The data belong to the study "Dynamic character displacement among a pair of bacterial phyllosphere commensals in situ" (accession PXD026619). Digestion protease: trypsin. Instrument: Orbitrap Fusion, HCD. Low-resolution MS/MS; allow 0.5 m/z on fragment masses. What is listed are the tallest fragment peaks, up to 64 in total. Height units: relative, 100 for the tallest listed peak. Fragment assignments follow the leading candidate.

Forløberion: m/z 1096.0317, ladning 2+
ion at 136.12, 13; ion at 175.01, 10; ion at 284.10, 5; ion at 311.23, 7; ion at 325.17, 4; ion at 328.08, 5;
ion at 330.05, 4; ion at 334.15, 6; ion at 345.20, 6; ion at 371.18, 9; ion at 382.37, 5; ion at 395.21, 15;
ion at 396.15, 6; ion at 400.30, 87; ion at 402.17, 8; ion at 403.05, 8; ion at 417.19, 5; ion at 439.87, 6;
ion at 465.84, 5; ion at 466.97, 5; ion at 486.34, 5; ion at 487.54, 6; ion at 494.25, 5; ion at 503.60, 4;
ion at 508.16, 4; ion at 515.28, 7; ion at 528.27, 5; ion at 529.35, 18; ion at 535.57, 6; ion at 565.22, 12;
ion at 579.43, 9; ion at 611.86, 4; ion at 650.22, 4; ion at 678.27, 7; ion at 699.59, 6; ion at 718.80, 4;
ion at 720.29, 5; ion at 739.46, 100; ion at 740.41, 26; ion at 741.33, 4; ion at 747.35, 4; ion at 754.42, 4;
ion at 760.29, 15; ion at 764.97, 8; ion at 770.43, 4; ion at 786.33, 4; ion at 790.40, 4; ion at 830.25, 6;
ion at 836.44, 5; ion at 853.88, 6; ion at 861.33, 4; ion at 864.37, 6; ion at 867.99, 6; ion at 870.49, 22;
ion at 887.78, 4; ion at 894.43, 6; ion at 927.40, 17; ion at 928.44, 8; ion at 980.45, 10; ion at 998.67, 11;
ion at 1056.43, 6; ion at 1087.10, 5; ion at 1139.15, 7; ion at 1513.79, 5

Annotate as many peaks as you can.
175.01 -> y_1; 400.30 -> y_3; 529.35 -> y_4; 739.46 -> y_6; 870.49 -> y_7; 927.40 -> y_8; 1056.43 -> y_9; 1513.79 -> y_14; 334.15 -> b_3; 494.25 -> b_4; 565.22 -> b_5; 678.27 -> b_6; 864.37 -> b_8; 650.22 -> a_6; 836.44 -> a_8; 1087.10 -> prec-18^2; 136.12 -> Y immonium; 740.41 -> y_6 M+1; 928.44 -> y_8 M+1

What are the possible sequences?
#1 AVYC(+57.02)ALGEASLEGMPLEPQR [confident]

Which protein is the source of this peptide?
Pirin family protein (HKX05_12825, A0A7Y7QXV0, Sphingomonas sanguinis), residues 199 to 218; the same sequence is also encoded elsewhere (other genes: 2).

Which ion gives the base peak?
The signal at m/z 739.46 corresponds to y_6, namely the last 6 residues (PLEPQR), charge 1+.

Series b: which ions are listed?
b3, b4, b5, b6 and b8.

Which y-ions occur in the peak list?
y1, y3, y4, y6, y7, y8, y9 and y14.